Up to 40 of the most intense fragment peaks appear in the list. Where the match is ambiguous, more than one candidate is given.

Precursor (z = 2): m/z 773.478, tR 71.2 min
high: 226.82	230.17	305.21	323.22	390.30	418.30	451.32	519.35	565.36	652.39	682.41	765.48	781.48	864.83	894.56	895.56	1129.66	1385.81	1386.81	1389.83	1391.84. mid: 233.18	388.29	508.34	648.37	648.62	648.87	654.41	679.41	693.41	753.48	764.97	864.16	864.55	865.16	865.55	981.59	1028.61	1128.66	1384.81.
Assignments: y1 (451.32), y2 (508.34), y3 (565.36), y4 (652.39), y5 (765.48), y6 (864.55), y8 (1128.66), b1 (418.30), b2 (519.35), b3 (682.41), b4 (781.48), b5 (894.56), b6 (981.59), a1 (390.30), a3 (654.41), a4 (753.48), p-NH3++ (764.97), intact tag (305.21)
Rank 1: [+304.2071]-ITYVISGGK[+304.2071] [confident, 99%]
Mods: a TMTpro tag on the N-terminus and a TMTpro tag on K9
Calculated monoisotopic mass: 1544.9423 Da
Intensity explained: 48%
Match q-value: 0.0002
Order not fixed by the main ion series: none

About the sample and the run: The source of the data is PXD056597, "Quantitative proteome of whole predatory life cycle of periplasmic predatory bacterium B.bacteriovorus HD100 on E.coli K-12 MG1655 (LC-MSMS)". organism=Bdellovibrio bacteriovorus HD100. Sample conditions: strain: HD100 and K-12 MG1655; material: cell pellet; genotype: wild type; medium: Ca/HEPES buffer. Proteolysis: trypsin. The experiment used Orbitrap Fusion Lumos as its mass spectrometer.